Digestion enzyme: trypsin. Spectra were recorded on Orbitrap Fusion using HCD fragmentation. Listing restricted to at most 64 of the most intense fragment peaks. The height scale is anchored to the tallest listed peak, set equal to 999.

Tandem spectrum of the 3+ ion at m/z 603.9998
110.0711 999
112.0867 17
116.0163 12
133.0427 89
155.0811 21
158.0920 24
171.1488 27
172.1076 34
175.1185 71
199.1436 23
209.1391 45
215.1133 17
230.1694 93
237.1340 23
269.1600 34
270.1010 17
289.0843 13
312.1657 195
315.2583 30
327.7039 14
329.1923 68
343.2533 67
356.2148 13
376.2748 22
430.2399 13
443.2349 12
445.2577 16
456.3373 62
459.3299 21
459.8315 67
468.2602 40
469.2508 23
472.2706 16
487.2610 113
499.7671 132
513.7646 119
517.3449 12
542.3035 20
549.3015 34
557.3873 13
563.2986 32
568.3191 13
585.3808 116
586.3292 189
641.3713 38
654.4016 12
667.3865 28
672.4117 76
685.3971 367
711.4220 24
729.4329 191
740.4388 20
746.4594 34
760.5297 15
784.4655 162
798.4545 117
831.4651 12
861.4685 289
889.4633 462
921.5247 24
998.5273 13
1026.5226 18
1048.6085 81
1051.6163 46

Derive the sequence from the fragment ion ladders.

For the precursor at m/z 603.9998 in charge state 3+, the neutral mass is 1808.978 Da.

y ladder, starting at 19.018 for water plus a proton, read from the C-terminus:
y1 175.1185: +156.1007 = R
y3 329.1923: +154.0738 = a gap consistent with G + P
y4 430.2399: +101.0476 = T
y5 487.2610: +57.0211 = G
y6 586.3292: +99.0682 = V
y7 685.3971: +99.0679 = V
y8 784.4655: +99.0684 = V
y9 921.5247: +137.0592 = H
MH+ exceeds the last y ion by 888.46, corresponding to an unassigned stretch

b ions in order from the N-terminus, measured from a proton (1.007):
b1 343.2533: +342.2460 = L/I with the terminal +229.16
b2 456.3373: +113.0840 = L/I
b3 585.3808: +129.0435 = E
b4 672.4117: +87.0309 = S
b5 729.4329: +57.0212 = G
b6 889.4633: +160.0304 = C(+57.02)
b7 1026.5226: +137.0593 = H

That gives (+229.16)-LLESGC(+57.02)HVVVGT(154.0738 Da)R; these steps do not settle the rest. Any L could be I.

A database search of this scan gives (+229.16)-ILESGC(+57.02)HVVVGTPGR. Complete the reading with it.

154.0738 = PG (calculated 154.074)
The whole peptide comes to 1808.977 Da, against 1808.978 measured.

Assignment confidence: near certain, 99%
Labelled peaks:
110.0711: immonium H
112.0867: immonium R-NH3
133.0427: immonium C(cam)
155.0811: internal PG
158.0920: y1-NH3+
171.1488: internal VV-CO
175.1185: y1+
199.1436: internal VV
209.1391: internal HV-CO
215.1133: y2-NH3+
230.1694: cleaved tag
237.1340: internal HV
312.1657: y3-NH3+
315.2583: a1+
329.1923: y3+
343.2533: b1+
430.2399: y4+
456.3373: b2+
469.2508: y5-H2O+
487.2610: y5+
513.7646: b7++
557.3873: a3+
563.2986: b8++
568.3191: y6-H2O+
585.3808: b3+
586.3292: y6+
654.4016: b4-H2O+
667.3865: y7-H2O+
672.4117: b4+
685.3971: y7+
711.4220: b5-H2O+
729.4329: b5+
784.4655: y8+
861.4685: a6+
889.4633: b6+
921.5247: y9+
998.5273: a7+
1026.5226: b7+